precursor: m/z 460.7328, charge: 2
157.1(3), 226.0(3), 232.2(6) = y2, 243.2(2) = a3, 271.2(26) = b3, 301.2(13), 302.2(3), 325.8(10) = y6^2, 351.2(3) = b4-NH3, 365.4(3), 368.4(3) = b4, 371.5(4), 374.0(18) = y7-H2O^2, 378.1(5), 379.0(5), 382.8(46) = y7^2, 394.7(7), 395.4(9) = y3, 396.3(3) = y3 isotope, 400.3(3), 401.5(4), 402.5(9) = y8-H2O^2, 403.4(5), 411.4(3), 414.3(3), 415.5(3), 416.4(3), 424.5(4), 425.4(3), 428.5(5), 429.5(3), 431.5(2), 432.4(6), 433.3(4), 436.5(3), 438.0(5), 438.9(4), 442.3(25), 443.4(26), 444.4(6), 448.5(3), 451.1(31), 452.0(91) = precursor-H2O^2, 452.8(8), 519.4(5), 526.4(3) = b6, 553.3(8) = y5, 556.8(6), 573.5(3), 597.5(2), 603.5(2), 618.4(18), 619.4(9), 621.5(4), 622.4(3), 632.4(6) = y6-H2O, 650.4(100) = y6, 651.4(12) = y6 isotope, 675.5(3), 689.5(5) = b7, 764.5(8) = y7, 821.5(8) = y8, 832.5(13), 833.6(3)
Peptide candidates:
1. VGNPTGYGR (high, 99%)
Modifications: none; Calculated monoisotopic mass: 919.4512 Da; Error: -0.1 ppm; Cleavages seen: 6 of 8; Protein match: Bifunctional protein GlmU (glmU, Q181B4); Species: Clostridioides difficile; Neutral mass: 919.451 Da; Stretches of unproven order: T5-G6, G8-R9

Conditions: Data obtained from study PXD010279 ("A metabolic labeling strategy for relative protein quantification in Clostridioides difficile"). Organism: Clostridioides difficile 630. Sample details: strain: 630Δerm; material: cells; extract: cytosolic protein fraction; medium: brain heart infusion (BHI) complex medium; time: late exponential phase; internal standard: 15N-labelled cells grown on 15N-CDCM. Protein digestion was performed with trypsin. Measured on LTQ Orbitrap Velos (CID). The fragment scans are low resolution (about ±0.5 m/z).